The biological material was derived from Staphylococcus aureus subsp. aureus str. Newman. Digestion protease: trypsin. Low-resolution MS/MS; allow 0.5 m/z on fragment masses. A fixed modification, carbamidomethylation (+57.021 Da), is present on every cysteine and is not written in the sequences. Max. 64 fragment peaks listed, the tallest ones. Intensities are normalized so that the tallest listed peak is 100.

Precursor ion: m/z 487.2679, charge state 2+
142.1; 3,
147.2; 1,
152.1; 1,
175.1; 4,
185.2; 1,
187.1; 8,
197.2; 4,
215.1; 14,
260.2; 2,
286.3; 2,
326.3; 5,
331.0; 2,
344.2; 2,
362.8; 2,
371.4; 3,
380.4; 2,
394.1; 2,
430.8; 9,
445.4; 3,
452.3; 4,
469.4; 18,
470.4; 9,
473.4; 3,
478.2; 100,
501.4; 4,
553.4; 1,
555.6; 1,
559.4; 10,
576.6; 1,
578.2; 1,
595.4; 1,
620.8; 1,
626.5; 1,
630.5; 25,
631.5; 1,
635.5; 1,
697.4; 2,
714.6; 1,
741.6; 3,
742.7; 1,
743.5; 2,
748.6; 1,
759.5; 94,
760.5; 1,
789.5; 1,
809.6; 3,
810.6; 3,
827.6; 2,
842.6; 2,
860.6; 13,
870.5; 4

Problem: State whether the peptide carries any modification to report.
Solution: None.

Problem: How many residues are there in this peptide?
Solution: 9 amino acid residues.

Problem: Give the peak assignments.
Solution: {"445.4": "y4", "559.4": "y5 +N", "630.5": "y6 +A", "759.5": "y7 +E", "860.6": "y8 +T", "430.8": "y8(2+)", "215.1": "b2 +LT", "741.6": "y7-H2O", "371.4": "y7-H2O(2+)", "842.6": "y8-H2O", "197.2": "b2-H2O", "326.3": "b3-H2O", "697.4": "b7-NH3", "809.6": "b8-H2O", "187.1": "a2", "501.4": "a5", "478.2": "precursor-H2O(2+)", "631.5": "y6 13C", "742.7": "y7-H2O 13C", "760.5": "y7 13C"}

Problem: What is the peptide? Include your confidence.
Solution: LTEANNALK
Reliability: secure

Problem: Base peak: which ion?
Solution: m/z 478.2: precursor-H2O(2+), the whole peptide after loss of water.

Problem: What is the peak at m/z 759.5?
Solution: The peak at m/z 759.5 is the ion y7, which here means the last 7 residues (EANNALK), charge 1+.

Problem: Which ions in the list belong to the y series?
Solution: y4, y5, y6, y7 and y8.